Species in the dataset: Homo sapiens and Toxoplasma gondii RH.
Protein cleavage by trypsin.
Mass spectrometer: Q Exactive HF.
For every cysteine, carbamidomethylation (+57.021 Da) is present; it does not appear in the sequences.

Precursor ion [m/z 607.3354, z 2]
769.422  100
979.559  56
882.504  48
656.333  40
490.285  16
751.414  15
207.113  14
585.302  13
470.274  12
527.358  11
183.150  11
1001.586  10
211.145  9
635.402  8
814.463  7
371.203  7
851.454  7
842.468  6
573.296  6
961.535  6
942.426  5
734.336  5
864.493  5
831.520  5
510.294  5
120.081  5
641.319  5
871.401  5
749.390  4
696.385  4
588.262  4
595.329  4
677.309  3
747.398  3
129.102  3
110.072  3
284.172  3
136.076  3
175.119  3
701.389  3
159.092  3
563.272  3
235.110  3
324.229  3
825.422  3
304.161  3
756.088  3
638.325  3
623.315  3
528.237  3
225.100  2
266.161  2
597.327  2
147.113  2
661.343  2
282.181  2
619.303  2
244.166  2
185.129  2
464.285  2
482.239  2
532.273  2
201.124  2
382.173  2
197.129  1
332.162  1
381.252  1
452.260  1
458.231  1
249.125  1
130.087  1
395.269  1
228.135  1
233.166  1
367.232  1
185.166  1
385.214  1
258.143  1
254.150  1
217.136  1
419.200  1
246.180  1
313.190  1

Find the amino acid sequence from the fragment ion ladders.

The 2+ precursor ion, m/z 607.3354, has neutral mass 1212.656 Da.

The y ladder begins at 19.018 (water plus a proton) and is read from the C-terminus:
y1 147.113: +128.095 = K
y2 284.172: +137.059 = H
y3 371.203: +87.031 = S
y4 470.274: +99.071 = V
y5 585.302: +115.028 = D
y6 656.333: +71.031 = A
y7 769.422: +113.089 = L/I
y8 882.504: +113.082 = L/I
y9 979.559: +97.055 = P
Final y -> MH+: 234.10 = a gap, perhaps A + Y, or F + S, or H + P

b series from the N-terminal end, starting value H+ (1.007):
b2 235.110: +234.103 = a gap, perhaps A + Y, or F + S, or H + P
b3 332.162: +97.052 = P

What the steps support is [gap 234.103]PLLADVSHK; they leave the rest open. L is written for L/I.

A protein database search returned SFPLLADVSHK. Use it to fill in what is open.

234.103 Da is SF, whose residues add up to 234.100.
Whole peptide: calculated 1212.650 Da, measured 1212.656.

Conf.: 0.99
Fragment ions:
y1+	147.11
y2+	284.17
y3+	371.20
y4+	470.27
y5+	585.30
y6+	656.33
y7+	769.42
y7++	385.21
y8+	882.50
y9+	979.56
y9++	490.29
b2+	235.11
b3+	332.16
y1-H2O+	129.10
y1-NH3+	130.09
y2-H2O+	266.16
y4-H2O+	452.26
y6-H2O+	638.33
y7-H2O+	751.41
y8-H2O+	864.49
y9-H2O+	961.54
a2+	207.11
a3+	304.16
int PL-CO	183.15
int LA	185.13
int PL	211.15
int SH	225.10
int PLL	324.23
int PLLA	395.27
int PLLAD	510.29
imm. H	110.07
imm. F	120.08